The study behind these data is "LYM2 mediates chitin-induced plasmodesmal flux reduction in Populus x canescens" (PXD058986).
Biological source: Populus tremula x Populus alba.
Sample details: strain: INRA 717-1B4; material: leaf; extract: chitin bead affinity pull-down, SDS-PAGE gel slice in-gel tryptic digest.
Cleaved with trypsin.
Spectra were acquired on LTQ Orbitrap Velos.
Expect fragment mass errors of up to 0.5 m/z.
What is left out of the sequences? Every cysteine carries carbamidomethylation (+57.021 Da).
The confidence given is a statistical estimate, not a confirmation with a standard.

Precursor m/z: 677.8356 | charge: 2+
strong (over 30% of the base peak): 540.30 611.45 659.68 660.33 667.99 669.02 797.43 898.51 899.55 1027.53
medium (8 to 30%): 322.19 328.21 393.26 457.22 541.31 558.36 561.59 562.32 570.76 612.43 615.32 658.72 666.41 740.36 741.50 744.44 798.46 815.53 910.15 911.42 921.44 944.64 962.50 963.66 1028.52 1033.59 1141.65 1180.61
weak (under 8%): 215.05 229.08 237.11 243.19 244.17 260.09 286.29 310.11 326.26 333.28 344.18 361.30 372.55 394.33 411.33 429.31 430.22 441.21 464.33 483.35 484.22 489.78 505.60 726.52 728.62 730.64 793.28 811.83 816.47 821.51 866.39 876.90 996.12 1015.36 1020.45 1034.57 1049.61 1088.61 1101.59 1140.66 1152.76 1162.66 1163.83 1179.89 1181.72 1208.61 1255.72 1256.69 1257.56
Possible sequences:
* VDLETGEAFAFR, high, 99%
Elemental formula: C61H91N15O20
Intensity explained: 63%
Precursor neutral mass: 1353.657 Da
Fragment ions: 322.19: y2+, 393.26: y3+, 540.30: y4+, 611.45: y5+, 740.36: y6+, 797.43: y7+, 898.51: y8+, 1027.53: y9+, 1140.66: y10+, 570.76: y10++, 1255.72: y11+, 215.05: b2+, 328.21: b3+, 457.22: b4+, 558.36: b5+, 615.32: b6+, 744.44: b7+, 815.53: b8+, 962.50: b9+, 1033.59: b10+, 1180.61: b11+, 726.52: b7-H2O+, 1162.66: b11-H2O+, 429.31: a4+, 669.02: prec-H2O++, 394.33: y3+ isotope, 541.31: y4+ isotope, 612.43: y5+ isotope, 798.46: y7+ isotope, 816.47: b8+ isotope, 899.55: y8+ isotope, 963.66: b9+ isotope, 1028.52: y9+ isotope, 1034.57: b10+ isotope, 1163.83: b11-H2O+ isotope, 1181.72: b11+ isotope, 1256.69: y11+ isotope